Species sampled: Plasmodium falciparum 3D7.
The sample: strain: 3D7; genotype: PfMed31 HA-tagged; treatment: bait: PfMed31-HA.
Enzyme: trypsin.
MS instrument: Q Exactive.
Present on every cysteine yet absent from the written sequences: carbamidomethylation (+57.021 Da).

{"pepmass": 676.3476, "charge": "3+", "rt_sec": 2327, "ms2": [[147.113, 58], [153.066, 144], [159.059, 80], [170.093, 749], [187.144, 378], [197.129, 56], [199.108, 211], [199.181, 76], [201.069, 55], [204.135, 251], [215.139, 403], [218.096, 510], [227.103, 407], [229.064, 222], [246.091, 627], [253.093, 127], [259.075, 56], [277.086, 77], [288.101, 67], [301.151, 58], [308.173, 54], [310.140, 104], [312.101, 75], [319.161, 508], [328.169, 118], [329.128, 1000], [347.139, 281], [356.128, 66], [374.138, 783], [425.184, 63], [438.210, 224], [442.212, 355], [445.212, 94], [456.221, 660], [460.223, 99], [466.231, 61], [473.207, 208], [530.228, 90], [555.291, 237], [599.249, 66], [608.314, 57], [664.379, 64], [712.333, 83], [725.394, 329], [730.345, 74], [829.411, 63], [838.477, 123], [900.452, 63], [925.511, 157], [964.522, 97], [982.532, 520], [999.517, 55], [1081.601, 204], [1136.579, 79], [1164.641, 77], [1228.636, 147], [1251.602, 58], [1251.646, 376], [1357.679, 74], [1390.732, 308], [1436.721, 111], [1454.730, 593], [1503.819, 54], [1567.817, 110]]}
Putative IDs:
#1 NMTIIPEM[Oxidation]VGSIVAVHN[Deamidated]GK - 0.98
Chemical formula: C87H147N23O28S2; Calculated monoisotopic mass: 2026.0227 Da; Precursor mass error: -0.9 ppm; Intensity explained: 80%; Bonds covered: 16 of 18; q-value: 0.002; Protein's organism: Plasmodium falciparum; Stretches of unproven order: N1-M2, V13-A14
Fragment matches: b3-H2O = 329.128 | int. PEM[Oxidation] = 374.138 | y4 = 456.221 | b2 = 246.091 | y14 = 1454.730 | y10 = 982.532 | a2 = 218.096 | y3 = 319.161 | int. PE = 227.103 | int. TI = 215.139 | int. TI-CO = 187.144 | b4-H2O = 442.212 | y7 = 725.394 | y14-CH4SO = 1390.732 | b3 = 347.139 | y2 = 204.135 | y5 = 555.291 | y4-H2O = 438.210 | b2-NH3 = 229.064 | int. PE-CO = 199.108 | int. PEM[Oxidation]V = 473.207 | y11 = 1081.601 | y9 = 925.511 | y12 = 1228.636 | int. HN[Deamidated] = 253.093 | y8 = 838.477 | y14-H2O = 1436.721 | y15 = 1567.817 | b4 = 460.223 | y10-H2O = 964.522 | int. PEM[Oxidation]VG = 530.228 | int. EM[Oxidation] = 277.086 | y12-CH4SO = 1164.641 | y13 = 1357.679 | int. PEM[Oxidation]-H2O = 356.128 | y1 = 147.113 | y3-H2O = 301.151 | int. EM[Oxidation]-H2O = 259.075 | int. TI-H2O = 197.129 | int. AVH = 308.173 | y15-CH4SO = 1503.819